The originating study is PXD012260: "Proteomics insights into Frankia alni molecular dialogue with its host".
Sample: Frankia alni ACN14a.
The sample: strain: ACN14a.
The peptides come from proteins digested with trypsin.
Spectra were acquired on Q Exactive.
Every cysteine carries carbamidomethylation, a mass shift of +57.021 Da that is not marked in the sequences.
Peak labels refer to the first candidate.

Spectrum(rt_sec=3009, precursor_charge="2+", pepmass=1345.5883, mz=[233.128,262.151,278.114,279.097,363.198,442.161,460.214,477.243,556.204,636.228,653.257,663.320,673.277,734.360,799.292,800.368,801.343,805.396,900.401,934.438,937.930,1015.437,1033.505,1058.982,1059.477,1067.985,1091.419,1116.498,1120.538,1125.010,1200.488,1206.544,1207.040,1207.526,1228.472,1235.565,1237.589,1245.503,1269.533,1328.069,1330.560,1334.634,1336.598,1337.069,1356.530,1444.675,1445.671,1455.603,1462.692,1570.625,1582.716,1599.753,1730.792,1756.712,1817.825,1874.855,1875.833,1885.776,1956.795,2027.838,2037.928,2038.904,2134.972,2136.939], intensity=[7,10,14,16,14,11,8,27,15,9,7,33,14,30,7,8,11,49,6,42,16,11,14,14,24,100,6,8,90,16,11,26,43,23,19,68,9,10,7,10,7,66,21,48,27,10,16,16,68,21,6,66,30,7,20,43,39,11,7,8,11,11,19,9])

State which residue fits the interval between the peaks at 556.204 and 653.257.
Gap of 97.053 observed, consistent with residue mass 97.053 for proline (P).

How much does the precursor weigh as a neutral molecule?
2689.162 Da; that is (m/z − 1.00728) times 2.

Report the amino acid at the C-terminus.
Arginine [R].

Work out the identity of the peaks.
y2 +SR 262.15
y3 +T 363.20
y4 +N 477.24
y5 +W 663.32
y6 +A 734.36
y7 +A 805.40
y8 +E 934.44
y9 +V 1033.51
y10 +S 1120.54
y11 +D 1235.57
y12 +V 1334.63
y13 +Q 1462.69
y14 +H 1599.75
y15 +M 1730.79
y16 +S 1817.83
y17 +G 1874.86
y17^2 937.93
y18 +Y 2037.93
y19 +P 2134.97
y19^2 1067.99
y20^2 +N 1125.01
y21^2 +Y 1206.54
b2 +YD 279.10
b3 +Y 442.16
b4 +N 556.20
b5 +P 653.26
b9 1091.42
b10 +H 1228.47
b11 +Q 1356.53
b12 +V 1455.60
b13 +D 1570.63
b15 +SV 1756.71
b16 +E 1885.78
b17 +A 1956.80
b18 +A 2027.84
y4-NH3 460.21
y13-H2O 1444.68
y13-NH3 1445.67
y14-NH3 1582.72
y16-H2O^2 900.40
y19-H2O^2 1058.98
y19-NH3^2 1059.48
y20-NH3^2 1116.50
b5-NH3 636.23
b6-NH3 799.29
prec-NH3^2 1337.07
internal YN 278.11
internal PYGSMH 673.28
y21^2 isotope 1207.04

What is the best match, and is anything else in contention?
YDYNPYGSMHQVDSVEAAWNTSR
Certainty: confident, 99%

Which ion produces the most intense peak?
The ion y19^2 gives the peak at m/z 1067.985; it corresponds to the last 19 residues (PYGSMHQVDSVEAAWNTSR), charge 2+.

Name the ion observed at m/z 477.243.
m/z 477.243 is due to y4, that is, the last 4 residues (NTSR), charge 1+.